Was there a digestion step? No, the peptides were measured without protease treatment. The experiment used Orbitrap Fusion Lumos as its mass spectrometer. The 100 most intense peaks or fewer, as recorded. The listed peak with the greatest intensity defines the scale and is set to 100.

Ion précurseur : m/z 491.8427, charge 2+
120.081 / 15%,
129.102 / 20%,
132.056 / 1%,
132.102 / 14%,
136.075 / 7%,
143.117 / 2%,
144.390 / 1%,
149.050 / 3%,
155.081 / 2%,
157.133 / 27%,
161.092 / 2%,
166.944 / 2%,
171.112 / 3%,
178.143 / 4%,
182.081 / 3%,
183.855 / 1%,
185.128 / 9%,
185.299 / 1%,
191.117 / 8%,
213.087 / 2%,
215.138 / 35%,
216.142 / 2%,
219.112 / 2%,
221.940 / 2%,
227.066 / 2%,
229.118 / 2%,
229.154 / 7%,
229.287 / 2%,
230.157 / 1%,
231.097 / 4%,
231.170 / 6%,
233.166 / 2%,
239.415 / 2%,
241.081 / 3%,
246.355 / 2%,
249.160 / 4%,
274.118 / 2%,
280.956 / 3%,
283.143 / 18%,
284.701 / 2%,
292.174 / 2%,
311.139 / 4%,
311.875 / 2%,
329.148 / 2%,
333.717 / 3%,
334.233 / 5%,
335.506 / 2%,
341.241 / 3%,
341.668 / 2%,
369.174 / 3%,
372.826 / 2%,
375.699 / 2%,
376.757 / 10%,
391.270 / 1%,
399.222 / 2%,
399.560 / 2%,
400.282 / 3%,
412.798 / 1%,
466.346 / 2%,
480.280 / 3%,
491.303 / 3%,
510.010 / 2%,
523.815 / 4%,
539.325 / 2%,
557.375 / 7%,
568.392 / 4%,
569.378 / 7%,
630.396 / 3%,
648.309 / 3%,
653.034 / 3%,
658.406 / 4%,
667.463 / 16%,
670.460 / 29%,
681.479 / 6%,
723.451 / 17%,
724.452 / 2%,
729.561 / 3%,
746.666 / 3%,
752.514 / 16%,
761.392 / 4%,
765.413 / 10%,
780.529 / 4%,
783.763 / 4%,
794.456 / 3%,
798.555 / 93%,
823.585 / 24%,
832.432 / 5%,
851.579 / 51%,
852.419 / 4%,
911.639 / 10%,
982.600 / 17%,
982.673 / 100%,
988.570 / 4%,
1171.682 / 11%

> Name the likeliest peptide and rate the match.
ALKLRVAVL
Certainty: very high

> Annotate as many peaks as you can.
132.102 [y(1)], 157.133 [a(2)], 185.128 [b(2)], 231.170 [y(2)], 341.241 [b(6)++], 376.757 [b(7)++], 391.270 [y(7)-NH3++], 557.375 [y(5)], 670.460 [y(6)], 681.479 [b(6)], 752.514 [b(7)], 798.555 [y(7)], 823.585 [a(8)], 851.579 [b(8)], 911.639 [y(8)], 982.673 [p]